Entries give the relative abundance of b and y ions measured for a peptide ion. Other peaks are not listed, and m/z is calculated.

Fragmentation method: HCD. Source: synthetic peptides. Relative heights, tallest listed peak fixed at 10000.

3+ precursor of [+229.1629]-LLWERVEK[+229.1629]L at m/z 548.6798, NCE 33
• 132.102 / 1000 = y1+
• 245.184 / 500 = y2++
• 343.254 / 5498 = b1+
• 437.290 / 10000 = y5++
• 456.338 / 9502 = b2+
• 464.284 / 6001 = b5++
• 489.360 / 9502 = y2+
• 501.811 / 1000 = y6++
• 578.340 / 3000 = b7++
• 594.851 / 3000 = y7++
• 618.402 / 8501 = y3+
• 642.418 / 7500 = b3+
• 651.393 / 4500 = y8++
• 717.471 / 6499 = y4+
• 771.460 / 4500 = b4+

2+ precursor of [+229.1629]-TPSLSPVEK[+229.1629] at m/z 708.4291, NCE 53
• 331.218 / 10000 = b1+
• 376.276 / 6899 = y1+
• 428.271 / 400 = b2+
• 505.318 / 4800 = y2+
• 515.303 / 4500 = b3+
• 604.387 / 1000 = y3+
• 628.387 / 1100 = b4+
• 701.440 / 2700 = y4+
• 715.419 / 600 = b5+
• 788.472 / 700 = y5+

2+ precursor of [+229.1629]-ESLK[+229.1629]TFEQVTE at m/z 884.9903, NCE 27
• 249.108 / 300 = y2+
• 359.213 / 500 = b1+
• 446.245 / 200 = b2+
• 476.235 / 100 = y4+
• 509.321 / 200 = b5++
• 559.329 / 200 = b3+
• 582.855 / 500 = b6++
• 647.376 / 2000 = b7++
• 711.406 / 6401 = b8++
• 760.940 / 10000 = b9++
• 811.464 / 5400 = b10++
• 916.587 / 400 = b4+
• 1017.634 / 200 = b5+
• 1164.703 / 200 = b6+
• 1210.652 / 300 = y8+
• 1293.745 / 400 = b7+
• 1323.736 / 100 = y9+
• 1410.768 / 500 = y10+
• 1421.804 / 300 = b8+
• 1520.872 / 100 = b9+

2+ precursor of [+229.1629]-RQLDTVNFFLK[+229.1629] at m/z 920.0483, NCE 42
• 376.276 / 8198 = y1+
• 386.271 / 5400 = b1+
• 422.248 / 400 = b5++
• 471.782 / 300 = b6++
• 489.360 / 3201 = y2+
• 514.330 / 1200 = b2+
• 528.804 / 2900 = b7++
• 602.338 / 400 = b8++
• 627.414 / 1300 = b3+
• 636.428 / 2300 = y3+
• 727.416 / 200 = y10++
• 742.441 / 10000 = b4+
• 783.497 / 1000 = y4+
• 843.489 / 700 = b5+
• 897.540 / 1400 = y5+
• 942.557 / 500 = b6+
• 996.608 / 400 = y6+
• 1056.600 / 1300 = b7+
• 1097.656 / 600 = y7+
• 1203.668 / 300 = b8+
• 1212.683 / 300 = y8+
• 1350.737 / 300 = b9+